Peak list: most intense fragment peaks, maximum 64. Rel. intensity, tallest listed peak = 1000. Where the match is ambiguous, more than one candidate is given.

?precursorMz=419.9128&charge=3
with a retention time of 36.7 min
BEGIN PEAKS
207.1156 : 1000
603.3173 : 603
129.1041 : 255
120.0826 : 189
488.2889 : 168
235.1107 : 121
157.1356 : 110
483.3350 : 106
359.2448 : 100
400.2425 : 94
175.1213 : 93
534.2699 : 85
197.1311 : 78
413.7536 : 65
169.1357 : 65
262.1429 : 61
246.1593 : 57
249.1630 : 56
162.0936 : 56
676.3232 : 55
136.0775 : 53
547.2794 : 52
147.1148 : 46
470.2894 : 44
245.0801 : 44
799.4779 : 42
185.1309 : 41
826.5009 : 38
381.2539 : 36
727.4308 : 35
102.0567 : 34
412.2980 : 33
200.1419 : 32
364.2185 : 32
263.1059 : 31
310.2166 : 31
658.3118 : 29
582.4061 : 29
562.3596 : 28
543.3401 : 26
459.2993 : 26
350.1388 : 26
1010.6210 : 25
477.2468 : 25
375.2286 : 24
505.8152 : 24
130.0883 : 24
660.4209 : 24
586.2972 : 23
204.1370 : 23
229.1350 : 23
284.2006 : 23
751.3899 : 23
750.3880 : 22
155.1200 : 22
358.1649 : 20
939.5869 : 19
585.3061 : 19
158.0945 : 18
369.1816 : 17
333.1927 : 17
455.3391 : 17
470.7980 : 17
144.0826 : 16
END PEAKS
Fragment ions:
y1 147.1148
y2 262.1429
y3 375.2286
y5 547.2794
y6 676.3232
b2 200.1419
b4 412.2980
b5 483.3350
b6 582.4061
y1-H2O 129.1041
y1-NH3 130.0883
y6-H2O 658.3118
a5 455.3391
immonium E 102.0567
Interpretation: KALVAVEGDIDK
P(correct): 90%
Next best: none close
Molecular formula: C55H96N14O19
Calculated mass: 1256.6976 Da
Matched intensity: 17%
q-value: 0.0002
Protein match: Elongation factor Ts (tsf, A0AAW8RBL8)
Position in protein: 25-36
Precursor neutral mass: 1256.717 Da
Stretches of unproven order: K1-A2, L3-V4, G8-D9
Likely also present: SFDELAR [z=2] - y1 175.1213, b2 235.1107, y2 246.1593, b3 350.1388, y3 359.2448, y4 488.2889, y5 603.3173, y6 750.3880

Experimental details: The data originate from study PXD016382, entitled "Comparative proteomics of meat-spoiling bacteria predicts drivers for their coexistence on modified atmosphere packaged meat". Sample conditions: material: bacterial cells; medium: meat simulation medium; time: exponential growth phase. The proteins had been digested by trypsin. Fragmentation: HCD; instrument: Q Exactive HF-X.